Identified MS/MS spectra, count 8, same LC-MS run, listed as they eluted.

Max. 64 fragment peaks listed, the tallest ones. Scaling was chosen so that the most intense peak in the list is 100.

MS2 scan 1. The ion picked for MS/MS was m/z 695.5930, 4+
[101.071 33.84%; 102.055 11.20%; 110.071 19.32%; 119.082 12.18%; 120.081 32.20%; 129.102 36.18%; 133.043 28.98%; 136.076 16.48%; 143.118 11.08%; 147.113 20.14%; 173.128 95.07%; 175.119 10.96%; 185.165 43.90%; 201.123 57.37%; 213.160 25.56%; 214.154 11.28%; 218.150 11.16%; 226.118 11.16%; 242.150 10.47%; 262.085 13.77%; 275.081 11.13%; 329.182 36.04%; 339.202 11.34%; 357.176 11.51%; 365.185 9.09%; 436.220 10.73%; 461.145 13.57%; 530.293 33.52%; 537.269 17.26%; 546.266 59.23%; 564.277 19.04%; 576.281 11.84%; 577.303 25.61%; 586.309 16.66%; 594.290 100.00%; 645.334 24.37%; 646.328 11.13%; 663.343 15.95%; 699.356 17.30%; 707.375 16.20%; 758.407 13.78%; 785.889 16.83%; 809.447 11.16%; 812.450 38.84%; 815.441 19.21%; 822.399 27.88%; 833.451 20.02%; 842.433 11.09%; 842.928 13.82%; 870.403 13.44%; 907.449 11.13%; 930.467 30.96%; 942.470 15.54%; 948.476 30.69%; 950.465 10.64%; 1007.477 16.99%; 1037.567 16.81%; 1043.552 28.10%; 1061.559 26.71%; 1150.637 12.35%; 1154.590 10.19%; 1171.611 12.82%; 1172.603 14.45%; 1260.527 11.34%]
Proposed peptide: VLEDNKLPGAIC(+57.02)SLTC(+57.02)GGADIGTAM(+15.99)AK via the M+1 peak (99%)
Modifications: carbamidomethylation on C12, carbamidomethylation on C16 and oxidation on M25; Chemical formula: C115H196N32O41S3; Theoretical neutral mass: 2777.3398 Da; Intensity explained: 44%; Bond coverage: 14 of 26; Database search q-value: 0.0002; Taxon: Homo sapiens; Measured neutral mass: 2778.343 Da (M+1 peak)
Labelled peaks: y6 = 594.290, y2-17 = 201.123, a2 = 185.165, b7 = 812.450, y1-18 = 129.102, y6-64 = 530.293, immonium C(cam) = 133.043, y8 = 822.399, b2 = 213.160, y1 = 147.113, y5 = 537.269, y11 = 1007.477, b10 = 1037.567, y7 = 707.375, y8-64 = 758.407, b11 = 1150.637, y6-18 = 576.281, int GADI = 357.176, int LPGA = 339.202, immonium E = 102.055, int PGA = 226.118, y2 = 218.150, int C(+57.02)GG = 275.081, y4 = 436.220, y10 = 950.465, int GAI = 242.150, y3 = 365.185

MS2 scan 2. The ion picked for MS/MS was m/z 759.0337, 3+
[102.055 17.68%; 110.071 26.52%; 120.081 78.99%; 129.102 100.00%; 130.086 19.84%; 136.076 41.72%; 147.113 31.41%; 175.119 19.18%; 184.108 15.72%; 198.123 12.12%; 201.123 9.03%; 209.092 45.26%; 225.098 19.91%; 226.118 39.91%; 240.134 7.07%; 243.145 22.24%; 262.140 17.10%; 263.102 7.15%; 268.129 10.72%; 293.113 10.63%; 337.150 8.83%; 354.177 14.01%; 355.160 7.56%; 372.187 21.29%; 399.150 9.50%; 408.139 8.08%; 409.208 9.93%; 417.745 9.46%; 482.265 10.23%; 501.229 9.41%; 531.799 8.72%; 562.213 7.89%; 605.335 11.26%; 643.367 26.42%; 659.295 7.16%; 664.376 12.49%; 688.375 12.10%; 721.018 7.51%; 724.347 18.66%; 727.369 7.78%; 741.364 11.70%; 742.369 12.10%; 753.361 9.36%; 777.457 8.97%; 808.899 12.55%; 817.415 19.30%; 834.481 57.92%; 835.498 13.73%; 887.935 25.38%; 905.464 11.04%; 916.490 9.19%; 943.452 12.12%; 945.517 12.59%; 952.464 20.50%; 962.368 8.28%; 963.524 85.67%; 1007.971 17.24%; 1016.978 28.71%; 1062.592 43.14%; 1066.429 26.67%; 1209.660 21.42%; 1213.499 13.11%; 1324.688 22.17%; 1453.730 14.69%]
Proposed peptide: NKEQ(+0.98)GTYEDFVEGLRVFDK (99%)
Modifications: deamidation on Q4; Chemical formula: C101H151N25O35; Theoretical neutral mass: 2274.0804 Da; Precursor error: -0.5 ppm; Intensity explained: 74%; Bond coverage: 16 of 18; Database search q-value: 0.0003; Taxon: Homo sapiens; Measured neutral mass: 2274.079 Da
Labelled peaks: y1-18 = 129.102, y8 = 963.524, immonium F = 120.081, y7 = 834.481, y9 = 1062.592, immonium Y = 136.076, b2-17 = 226.118, y1 = 147.113, y17^2 = 1016.978, b9 = 1066.429, y15^2 = 887.935, b2 = 243.145, y11 = 1324.688, y10 = 1209.660, b3 = 372.187, y16^2 = 952.464, y1-17 = 130.086, immonium E = 102.055, y17-18^2 = 1007.971, y2 = 262.140, y12 = 1453.730, b3-18 = 354.177, b10 = 1213.499, y8-18 = 945.517, y13^2 = 808.899, y5 = 664.376, y16-18^2 = 943.452, y10^2 = 605.335, int YE = 293.113, y8^2 = 482.265, y3 = 409.208, y7^2 = 417.745, b4 = 501.229, precursor-17^3 = 753.361, y6 = 777.457, y9^2 = 531.799, int YED = 408.139, y12^2 = 727.369, b3-17 = 355.160, y18^3 = 721.018, b6 = 659.295, int DF = 263.102

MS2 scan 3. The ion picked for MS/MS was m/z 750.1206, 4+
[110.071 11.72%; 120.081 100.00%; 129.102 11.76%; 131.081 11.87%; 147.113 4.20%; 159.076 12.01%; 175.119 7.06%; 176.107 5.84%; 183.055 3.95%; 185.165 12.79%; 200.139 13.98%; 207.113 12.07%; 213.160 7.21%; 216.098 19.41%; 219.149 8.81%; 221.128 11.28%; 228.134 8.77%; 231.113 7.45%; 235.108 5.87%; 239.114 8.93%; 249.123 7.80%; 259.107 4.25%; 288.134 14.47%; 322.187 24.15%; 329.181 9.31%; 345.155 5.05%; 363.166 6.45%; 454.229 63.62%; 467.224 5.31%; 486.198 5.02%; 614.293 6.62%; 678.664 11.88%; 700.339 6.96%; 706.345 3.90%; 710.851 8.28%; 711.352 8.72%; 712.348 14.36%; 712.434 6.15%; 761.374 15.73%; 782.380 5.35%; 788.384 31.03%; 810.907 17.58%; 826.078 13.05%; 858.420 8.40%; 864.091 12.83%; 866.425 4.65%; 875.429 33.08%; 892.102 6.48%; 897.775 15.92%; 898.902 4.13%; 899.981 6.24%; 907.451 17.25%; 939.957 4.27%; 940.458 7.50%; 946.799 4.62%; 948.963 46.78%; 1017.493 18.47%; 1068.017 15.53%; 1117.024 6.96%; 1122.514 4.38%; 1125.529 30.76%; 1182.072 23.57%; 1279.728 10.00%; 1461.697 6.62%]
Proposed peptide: ASFTNIIDTHFEVTGLVEDHRYEFR via the M+1 peak (99%)
Modifications: none; Chemical formula: C135H198N36O42; Theoretical neutral mass: 2995.4464 Da; Intensity explained: 87%; Bond coverage: 17 of 24; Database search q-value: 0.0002; Taxon: Homo sapiens; Measured neutral mass: 2996.453 Da (M+1 peak)
Labelled peaks: immonium F = 120.081, y6^2 = 454.229, y15^2 = 948.963, y14^2 = 875.429, y19^3 = 788.384, y18^2 = 1125.529, y2 = 322.187, y19^2 = 1182.072, int TN = 216.098, y16^2 = 1017.493, y13^2 = 810.907, y6 = 907.451, y22^3 = 897.775, y12^2 = 761.374, y17^2 = 1068.017, b3-18 = 288.134, y17^3 = 712.348, int NI-28 = 200.139, y20^3 = 826.078, y21^3 = 864.091, int LV-28 = 185.165, int SF-28 = 207.113, b2 = 159.076, y16^3 = 678.664, a2 = 131.081, immonium H = 110.071, int FT-28 = 221.128, int TNI = 329.181, int TH = 239.114, int NI = 228.134, y11^2 iso1 = 711.352, y11^2 = 710.851, int FT = 249.123, y15-17^2 = 940.458, int FT-18 = 231.113, int LV = 213.160, y1 = 175.119, y18-17^2 = 1117.024, y4 = 614.293, int FTN = 363.166, int SF = 235.108, int IDTH = 467.224, int FTN-18 = 345.155, y14-18^2 = 866.425, y23^3 = 946.799, y15-18^2 = 939.957

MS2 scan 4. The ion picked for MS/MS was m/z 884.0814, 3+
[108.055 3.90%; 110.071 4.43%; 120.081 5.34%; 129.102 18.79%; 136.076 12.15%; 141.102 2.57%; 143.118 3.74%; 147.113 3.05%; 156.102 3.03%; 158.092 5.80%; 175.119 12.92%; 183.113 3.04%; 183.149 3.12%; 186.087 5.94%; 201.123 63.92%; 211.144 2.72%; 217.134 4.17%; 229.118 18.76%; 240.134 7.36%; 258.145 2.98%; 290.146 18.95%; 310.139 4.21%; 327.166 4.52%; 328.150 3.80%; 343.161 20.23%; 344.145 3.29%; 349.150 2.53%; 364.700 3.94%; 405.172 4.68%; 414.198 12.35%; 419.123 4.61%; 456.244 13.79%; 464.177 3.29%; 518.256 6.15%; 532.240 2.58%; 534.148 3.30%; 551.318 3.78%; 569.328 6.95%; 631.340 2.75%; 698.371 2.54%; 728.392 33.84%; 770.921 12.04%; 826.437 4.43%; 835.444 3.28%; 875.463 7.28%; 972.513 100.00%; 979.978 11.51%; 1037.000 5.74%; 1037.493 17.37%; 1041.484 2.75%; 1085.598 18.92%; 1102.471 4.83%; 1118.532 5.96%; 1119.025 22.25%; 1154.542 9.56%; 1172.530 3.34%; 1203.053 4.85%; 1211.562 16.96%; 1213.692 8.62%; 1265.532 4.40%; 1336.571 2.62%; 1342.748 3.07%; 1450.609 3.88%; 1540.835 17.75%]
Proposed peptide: DINAYN(+0.98)C(+57.02)EEPTEKLPFPIIDDR (98%)
Modifications: deamidation on N6 and carbamidomethylation on C7; Chemical formula: C116H176N28O41S; Theoretical neutral mass: 2649.2268 Da; Precursor error: -1.7 ppm; Intensity explained: 85%; Bond coverage: 17 of 21; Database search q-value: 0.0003; Taxon: Homo sapiens; Measured neutral mass: 2649.222 Da
Labelled peaks: y8 = 972.513, a2 = 201.123, y6 = 728.392, y18^2 = 1119.025, b3 = 343.161, y2 = 290.146, y9 = 1085.598, b2 = 229.118, y13 = 1540.835, y17^2 = 1037.493, y20^2 = 1211.562, int PTEK = 456.244, y1 = 175.119, b4 = 414.198, immonium Y = 136.076, y13^2 = 770.921, y16^2 = 979.978, y19^2 = 1154.542, y10 = 1213.692, int EK-18 = 240.134, y7 = 875.463, int PTEKL = 569.328, y4 = 518.256, int NA = 186.087, y1-17 = 158.092, immonium F = 120.081, y20-17^2 = 1203.053, y3 = 405.172, int C(+57.02)EE = 419.123, y14-18^2 = 826.437, int EPT-18 = 310.139, y6^2 = 364.700, int EPT = 328.150, b20-17^2 = 1172.530, int N(+0.98)C(+57.02)EE = 534.148, int IDD = 344.145, int NAYN(+0.98) = 464.177, y14^2 = 835.444, int LP-28 = 183.149, int EK = 258.145, y5 = 631.340, int LP = 211.144, int NAY = 349.150

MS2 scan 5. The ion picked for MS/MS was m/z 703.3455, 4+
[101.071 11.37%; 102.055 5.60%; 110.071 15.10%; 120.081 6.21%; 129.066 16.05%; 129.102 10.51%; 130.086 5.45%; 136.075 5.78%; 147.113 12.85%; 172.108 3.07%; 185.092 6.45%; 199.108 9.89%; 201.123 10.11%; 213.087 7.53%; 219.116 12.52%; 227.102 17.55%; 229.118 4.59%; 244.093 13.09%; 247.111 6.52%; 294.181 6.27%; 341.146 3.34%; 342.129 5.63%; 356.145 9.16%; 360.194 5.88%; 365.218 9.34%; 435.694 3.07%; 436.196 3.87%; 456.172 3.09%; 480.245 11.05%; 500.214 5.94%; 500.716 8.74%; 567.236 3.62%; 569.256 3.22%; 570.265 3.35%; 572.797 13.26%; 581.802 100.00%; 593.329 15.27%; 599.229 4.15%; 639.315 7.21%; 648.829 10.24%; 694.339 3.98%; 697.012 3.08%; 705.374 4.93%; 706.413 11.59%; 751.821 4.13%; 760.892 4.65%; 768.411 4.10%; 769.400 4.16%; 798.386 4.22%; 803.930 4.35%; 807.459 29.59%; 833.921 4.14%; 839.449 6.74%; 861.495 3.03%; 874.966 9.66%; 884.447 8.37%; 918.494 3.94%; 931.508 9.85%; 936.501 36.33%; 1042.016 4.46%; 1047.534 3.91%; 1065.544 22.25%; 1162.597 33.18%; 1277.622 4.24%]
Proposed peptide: N(+0.98)LQEEISDLTEQLGEGGKNVHELEK (85%); other (15%)
Modifications: deamidation on N1; Chemical formula: C118H192N32O47; Theoretical neutral mass: 2809.3618 Da; Precursor error: -3.2 ppm; Intensity explained: 20%; Bond coverage: 9 of 24; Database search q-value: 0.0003; Taxon: Homo sapiens; Measured neutral mass: 2809.353 Da
Labelled peaks: immonium H = 110.071, y1 = 147.113, y5^3 = 219.116, immonium Q = 101.071, y1-18 = 129.102, y12^2 = 648.829, a2 = 201.123, y16^2 = 884.447, immonium E = 102.055, y1-17 = 130.086, y13^2 = 705.374, y14-17^2 = 760.892, b2 = 229.118, y19^2 = 1042.016, y14^2 = 769.400, y15^2 = 833.921

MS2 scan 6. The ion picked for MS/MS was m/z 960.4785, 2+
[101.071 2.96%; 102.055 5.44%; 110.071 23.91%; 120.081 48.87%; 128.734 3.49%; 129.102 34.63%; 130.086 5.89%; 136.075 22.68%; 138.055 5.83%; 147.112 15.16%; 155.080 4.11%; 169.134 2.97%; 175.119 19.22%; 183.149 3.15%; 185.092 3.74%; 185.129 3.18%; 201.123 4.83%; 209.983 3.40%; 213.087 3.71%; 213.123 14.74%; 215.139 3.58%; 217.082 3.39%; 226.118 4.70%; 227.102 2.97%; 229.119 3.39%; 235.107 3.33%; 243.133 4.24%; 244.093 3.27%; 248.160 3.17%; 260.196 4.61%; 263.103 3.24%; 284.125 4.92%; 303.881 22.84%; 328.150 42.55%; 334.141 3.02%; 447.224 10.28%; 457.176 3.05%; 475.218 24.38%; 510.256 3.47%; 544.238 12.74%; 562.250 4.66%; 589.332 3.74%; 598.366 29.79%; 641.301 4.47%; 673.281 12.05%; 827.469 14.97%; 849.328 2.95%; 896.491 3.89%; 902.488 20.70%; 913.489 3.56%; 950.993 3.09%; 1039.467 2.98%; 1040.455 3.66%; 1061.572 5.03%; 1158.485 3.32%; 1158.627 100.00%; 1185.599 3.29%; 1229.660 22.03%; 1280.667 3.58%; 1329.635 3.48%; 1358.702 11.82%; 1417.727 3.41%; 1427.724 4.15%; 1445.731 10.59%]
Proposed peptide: (+27.99)-ALDFSEAPSFTQPLVNR (90%)
Modifications: formylation on the N-terminus; Chemical formula: C86H130N22O28; Theoretical neutral mass: 1918.9425 Da; Precursor error: -0.0 ppm; Intensity explained: 63%; Bond coverage: 10 of 16; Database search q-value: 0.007; Taxon: Homo sapiens; Measured neutral mass: 1918.942 Da
Labelled peaks: y10 = 1158.627, immonium F = 120.081, b3 = 328.150, y5 = 598.366, b4 = 475.218, y11 = 1229.660, y1 = 175.119, y7 = 827.469, b2 = 213.123, b5-18 = 544.238, b6-18 = 673.281, y12 = 1358.702, y13 = 1445.731, a4 = 447.224, immonium E = 102.055, y9 = 1061.572, int LD-28 = 201.123, int QP = 226.118, b5 = 562.250, y13-18 = 1427.724, int PS = 185.092, int SE = 217.082, int LD = 229.119, int FS = 235.107, int DF = 263.103, a2 = 185.129, immonium Q = 101.071

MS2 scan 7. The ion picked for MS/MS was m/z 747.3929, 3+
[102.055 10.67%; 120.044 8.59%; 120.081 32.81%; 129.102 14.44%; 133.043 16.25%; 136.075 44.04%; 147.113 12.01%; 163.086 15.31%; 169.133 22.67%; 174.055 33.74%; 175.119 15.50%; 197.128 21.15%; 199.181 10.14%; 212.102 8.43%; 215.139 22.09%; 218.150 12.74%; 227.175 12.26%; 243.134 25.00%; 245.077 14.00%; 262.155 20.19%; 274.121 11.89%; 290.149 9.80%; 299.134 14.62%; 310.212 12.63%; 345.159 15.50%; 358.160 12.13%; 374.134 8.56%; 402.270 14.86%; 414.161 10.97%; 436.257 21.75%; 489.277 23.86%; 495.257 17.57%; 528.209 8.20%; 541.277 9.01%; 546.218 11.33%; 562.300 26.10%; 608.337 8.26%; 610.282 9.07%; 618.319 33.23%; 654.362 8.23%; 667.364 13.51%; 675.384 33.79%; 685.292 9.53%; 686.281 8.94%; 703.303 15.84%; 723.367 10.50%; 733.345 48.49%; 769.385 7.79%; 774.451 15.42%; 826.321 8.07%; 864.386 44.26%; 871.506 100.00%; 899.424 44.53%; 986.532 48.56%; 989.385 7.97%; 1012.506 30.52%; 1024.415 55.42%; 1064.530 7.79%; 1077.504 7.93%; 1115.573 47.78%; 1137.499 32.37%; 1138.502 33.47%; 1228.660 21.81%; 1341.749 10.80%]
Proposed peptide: W(+3.99)VDPNSPVLLEDPVLC(+57.02)ALAK (90%)
Modifications: oxidation to kynurenine on W1 and carbamidomethylation on C16; Chemical formula: C101H162N24O31S; Theoretical neutral mass: 2239.1559 Da; Precursor error: +0.5 ppm; Intensity explained: 52%; Bond coverage: 13 of 19; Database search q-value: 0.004; Measured neutral mass: 2239.157 Da
Labelled peaks: y8 = 871.506, y9 = 986.532, y10 = 1115.573, b8 = 899.424, y6 = 675.384, b9 = 1012.506, y5 = 562.300, y11 = 1228.660, y8^2 = 436.257, a2 = 262.155, int PNSPV = 495.257, immonium C(cam) = 133.043, b6 = 703.303, int LC(+57.02)A = 345.159, y7 = 774.451, a1 = 163.086, y4 = 402.270, int PNS = 299.134, y1-18 = 129.102, int PVLLED = 667.364, y2 = 218.150, int PVL = 310.212, int LED = 358.160, y1 = 147.113, int DPNS = 414.161, y12 = 1341.749, immonium E = 102.055, b2 = 290.149, b6-18 = 685.292, int PVLC(+57.02)A = 541.277, b6-17 = 686.281, int PNSPVL = 608.337, int PVLC(+57.02)AL = 654.362

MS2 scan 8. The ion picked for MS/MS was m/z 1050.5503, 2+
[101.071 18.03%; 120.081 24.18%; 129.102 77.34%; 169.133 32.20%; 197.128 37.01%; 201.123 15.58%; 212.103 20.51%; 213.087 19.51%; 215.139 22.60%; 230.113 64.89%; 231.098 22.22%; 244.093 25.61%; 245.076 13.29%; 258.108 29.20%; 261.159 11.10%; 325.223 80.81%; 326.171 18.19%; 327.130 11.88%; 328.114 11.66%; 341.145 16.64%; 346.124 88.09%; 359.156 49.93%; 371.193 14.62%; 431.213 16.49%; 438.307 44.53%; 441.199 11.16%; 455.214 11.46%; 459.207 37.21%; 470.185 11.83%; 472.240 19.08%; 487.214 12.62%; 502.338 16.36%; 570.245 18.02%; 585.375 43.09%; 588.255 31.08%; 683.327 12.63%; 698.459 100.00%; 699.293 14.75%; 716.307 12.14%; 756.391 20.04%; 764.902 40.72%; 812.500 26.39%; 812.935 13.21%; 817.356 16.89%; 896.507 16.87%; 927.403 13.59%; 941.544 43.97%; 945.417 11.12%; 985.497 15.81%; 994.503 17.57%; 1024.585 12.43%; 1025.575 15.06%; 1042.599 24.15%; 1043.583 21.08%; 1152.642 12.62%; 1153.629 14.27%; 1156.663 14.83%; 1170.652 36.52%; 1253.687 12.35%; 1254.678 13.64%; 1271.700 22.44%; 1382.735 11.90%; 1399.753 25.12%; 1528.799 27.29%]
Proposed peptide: ELSEQ(+0.98)IQRALQLEEERK (85%); other (15%)
Modifications: deamidation on Q5; Chemical formula: C88H150N26O33; Theoretical neutral mass: 2099.0859 Da; Precursor error: +0.1 ppm; Intensity explained: 22%; Bond coverage: 5 of 16; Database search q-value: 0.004; Taxon: Homo sapiens; Measured neutral mass: 2099.086 Da
Labelled peaks: y1-18 = 129.102, b4 = 459.207, b5 = 588.255, y11 = 1399.753, a2 = 215.139, y10 = 1271.700, immonium Q = 101.071, b5-18 = 570.245, a4 = 431.213, b8 = 985.497, y10-17 = 1254.678, y13-17^2 = 812.935, b6-18 = 683.327, y10-18 = 1253.687, y11-17 = 1382.735, b4-18 = 441.199

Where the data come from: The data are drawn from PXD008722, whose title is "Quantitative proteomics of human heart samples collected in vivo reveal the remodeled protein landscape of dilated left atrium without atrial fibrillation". The biological material was derived from Homo sapiens. Protein cleavage by trypsin. Setup: Q Exactive, HCD.